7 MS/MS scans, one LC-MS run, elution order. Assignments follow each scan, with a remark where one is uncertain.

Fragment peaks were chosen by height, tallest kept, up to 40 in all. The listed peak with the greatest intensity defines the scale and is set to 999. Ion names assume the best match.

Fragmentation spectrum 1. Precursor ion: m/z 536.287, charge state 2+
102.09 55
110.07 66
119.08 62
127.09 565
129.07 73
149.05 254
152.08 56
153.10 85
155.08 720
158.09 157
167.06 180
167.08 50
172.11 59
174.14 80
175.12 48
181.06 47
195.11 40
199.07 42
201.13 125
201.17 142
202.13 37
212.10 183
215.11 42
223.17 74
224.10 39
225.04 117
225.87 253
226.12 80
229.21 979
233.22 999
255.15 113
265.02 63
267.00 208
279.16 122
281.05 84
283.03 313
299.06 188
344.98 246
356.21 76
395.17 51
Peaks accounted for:
158.09 → y1-17
174.14 → a1
175.12 → y1
202.13 → b1
255.15 → y2-17
356.21 → b3
Top candidate: [iTRAQ4plex]-GPGATQSGPR, 35%
Measured neutral mass: 1070.559 Da

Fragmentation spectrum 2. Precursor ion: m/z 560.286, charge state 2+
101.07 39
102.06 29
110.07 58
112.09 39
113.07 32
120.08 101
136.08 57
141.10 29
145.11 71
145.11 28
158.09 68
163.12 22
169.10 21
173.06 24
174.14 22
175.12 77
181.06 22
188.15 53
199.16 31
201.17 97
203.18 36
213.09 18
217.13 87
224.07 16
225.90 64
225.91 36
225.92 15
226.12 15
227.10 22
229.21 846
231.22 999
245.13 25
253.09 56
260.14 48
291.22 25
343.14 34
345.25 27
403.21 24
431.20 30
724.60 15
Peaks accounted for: none made
Top candidate: no peptide assigned
Measured neutral mass: 1118.557 Da

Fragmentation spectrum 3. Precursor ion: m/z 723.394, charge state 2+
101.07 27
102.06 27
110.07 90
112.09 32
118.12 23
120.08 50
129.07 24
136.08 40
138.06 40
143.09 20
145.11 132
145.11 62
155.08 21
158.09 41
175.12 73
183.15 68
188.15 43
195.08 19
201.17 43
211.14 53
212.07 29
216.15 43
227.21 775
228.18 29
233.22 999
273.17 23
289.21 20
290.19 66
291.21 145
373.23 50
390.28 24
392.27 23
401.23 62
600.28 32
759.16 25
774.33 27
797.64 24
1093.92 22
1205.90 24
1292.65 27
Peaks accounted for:
101.07 → Q immonium
102.06 → E immonium
145.11 → cleaved tag
188.15 → a1
216.15 → b1
273.17 → b2
291.21 → y1
373.23 → a3
390.28 → y2
401.23 → b3
Top candidate: [iTRAQ4plex]-AGQPLESDNVK[iTRAQ4plex], 50% / [iTRAQ4plex]-QQLLEEERTR, 5%
Another sequence also explains some of the peaks.
Measured neutral mass: 1444.773 Da

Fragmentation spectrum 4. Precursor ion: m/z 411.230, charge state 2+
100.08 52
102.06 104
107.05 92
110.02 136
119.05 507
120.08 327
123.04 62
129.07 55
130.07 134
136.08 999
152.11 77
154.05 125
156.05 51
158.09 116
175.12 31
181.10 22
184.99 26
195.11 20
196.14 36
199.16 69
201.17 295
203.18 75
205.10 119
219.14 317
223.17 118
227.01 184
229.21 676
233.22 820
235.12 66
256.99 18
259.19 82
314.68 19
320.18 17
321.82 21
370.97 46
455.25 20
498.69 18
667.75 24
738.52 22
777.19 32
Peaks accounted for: none made
Top candidate: none found
Measured neutral mass: 820.445 Da

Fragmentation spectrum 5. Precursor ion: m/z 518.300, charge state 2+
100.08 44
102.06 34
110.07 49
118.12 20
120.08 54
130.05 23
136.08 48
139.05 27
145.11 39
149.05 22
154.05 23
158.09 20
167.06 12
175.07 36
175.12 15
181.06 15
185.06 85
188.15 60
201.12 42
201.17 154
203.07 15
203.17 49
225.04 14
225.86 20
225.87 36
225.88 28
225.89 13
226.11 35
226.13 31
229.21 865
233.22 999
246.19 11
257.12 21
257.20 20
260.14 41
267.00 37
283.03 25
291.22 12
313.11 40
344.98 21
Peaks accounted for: none made
Top candidate: no confident match
Measured neutral mass: 1034.585 Da

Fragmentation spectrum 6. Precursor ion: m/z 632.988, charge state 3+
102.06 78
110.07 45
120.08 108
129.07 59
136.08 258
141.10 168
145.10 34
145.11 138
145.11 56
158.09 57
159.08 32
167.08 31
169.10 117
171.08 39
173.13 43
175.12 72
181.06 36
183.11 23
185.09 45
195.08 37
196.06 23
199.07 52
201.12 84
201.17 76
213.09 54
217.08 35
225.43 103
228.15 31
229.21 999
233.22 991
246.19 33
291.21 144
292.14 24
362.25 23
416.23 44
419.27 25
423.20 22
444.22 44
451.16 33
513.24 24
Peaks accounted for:
102.06 → E immonium
145.11 → cleaved tag
291.21 → y1
292.14 → b1
362.25 → y2
419.27 → y3
444.22 → b3-64
Top candidate: [iTRAQ4plex]-M[Oxidation]SESLDTADPAVTGAK[iTRAQ4plex], 90%
From protein: Ras-related protein Rab-3A (Rab3a, P63011)
Position in protein: 187-202
Protein's organism: Mus musculus
Measured neutral mass: 1895.942 Da

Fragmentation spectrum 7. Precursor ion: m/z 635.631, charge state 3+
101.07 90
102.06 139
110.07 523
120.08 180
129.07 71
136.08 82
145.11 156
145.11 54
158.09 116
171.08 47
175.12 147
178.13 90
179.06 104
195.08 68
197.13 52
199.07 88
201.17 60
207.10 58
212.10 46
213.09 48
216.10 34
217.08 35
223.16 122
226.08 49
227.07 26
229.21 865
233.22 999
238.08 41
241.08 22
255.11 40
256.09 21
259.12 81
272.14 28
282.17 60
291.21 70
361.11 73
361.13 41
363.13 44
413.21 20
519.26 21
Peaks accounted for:
101.07 → Q immonium
102.06 → E immonium
110.07 → H immonium
145.11 → cleaved tag
158.09 → y1-17
175.12 → y1
272.14 → y2-17
282.17 → b1
413.21 → b2
Top candidate: [iTRAQ4plex]-HMALDM[Oxidation]GNEIDTQNR, 55%
Measured neutral mass: 1903.871 Da

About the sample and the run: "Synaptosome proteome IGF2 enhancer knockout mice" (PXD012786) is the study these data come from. Material from Mus musculus was analysed. An enhancer in the IGF2 locus found hypomethylated in neurons of people with major psychosis was deleted in mice to test its role in dopamine function. Striatal synaptosomes from wild-type and Igf2 enhancer knockout mice (two pools of three mice per genotype) were compared by iTRAQ 4-plex quantitative proteomics. Sample conditions: strain: 129S1 background; material: striatal synaptosomes; itraq channels: wild type and Igf2 enhancer knockout striatum pools. The proteins had been digested by trypsin. MS/MS acquired on Q Exactive.